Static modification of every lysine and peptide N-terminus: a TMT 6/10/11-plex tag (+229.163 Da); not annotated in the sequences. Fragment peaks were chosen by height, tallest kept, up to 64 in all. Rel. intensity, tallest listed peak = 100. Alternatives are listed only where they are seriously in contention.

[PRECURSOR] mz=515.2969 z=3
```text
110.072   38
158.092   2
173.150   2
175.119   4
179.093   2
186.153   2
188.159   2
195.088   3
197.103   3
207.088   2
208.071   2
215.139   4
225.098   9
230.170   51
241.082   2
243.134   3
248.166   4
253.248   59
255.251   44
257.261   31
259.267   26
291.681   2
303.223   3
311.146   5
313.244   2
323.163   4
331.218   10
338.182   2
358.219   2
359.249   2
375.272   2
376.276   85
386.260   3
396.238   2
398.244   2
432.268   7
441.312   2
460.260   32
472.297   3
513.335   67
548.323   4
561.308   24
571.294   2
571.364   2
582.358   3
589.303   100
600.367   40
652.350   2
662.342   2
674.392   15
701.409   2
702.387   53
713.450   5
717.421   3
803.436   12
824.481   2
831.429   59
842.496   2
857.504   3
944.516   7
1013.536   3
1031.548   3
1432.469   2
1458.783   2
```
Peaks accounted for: 110.072 imm(H), 197.103 internal SH-CO, 207.088 internal SH-H2O, 215.139 internal EL-CO, 225.098 internal SH, 230.170 cleaved tag, 243.134 internal EL, 291.681 y3-H2O 2+, 303.223 a1, 331.218 b1, 338.182 internal LSH, 359.249 y1-NH3, 376.276 y1, 432.268 a2, 460.260 b2, 513.335 y2, 561.308 a3, 571.294 b3-H2O, 582.358 y3-H2O, 589.303 b3, 600.367 y3, 674.392 a4, 702.387 b4, 713.450 y4, 803.436 a5, 824.481 y5-H2O, 831.429 b5, 842.496 y5, 944.516 b6, 1013.536 b7-H2O, 1031.548 b7
Match: TEELELSHK (confident, 99%)
Modified residues: only the fixed ones
Elemental formula: C62[13C]8H116N14[15N]2O22
Theoretical neutral mass: 1542.8659 Da
Mass error: +1.9 ppm
Cleavages seen: 8 of 8
Protein: Uncharacterized protein (KIW84_074098, A0A9D4VSV0)
Observed mass: 1542.869 Da
Order not fixed by the main ion series: none

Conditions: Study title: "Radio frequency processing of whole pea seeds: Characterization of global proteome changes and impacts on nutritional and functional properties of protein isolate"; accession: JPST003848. The sample was prepared from Lathyrus oleraceus subsp. oleraceus. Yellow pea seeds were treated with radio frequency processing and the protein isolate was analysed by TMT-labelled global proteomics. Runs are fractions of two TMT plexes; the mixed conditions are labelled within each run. Sample conditions: material: seed protein isolate. The digestion used trypsin. Data were collected on Q Exactive.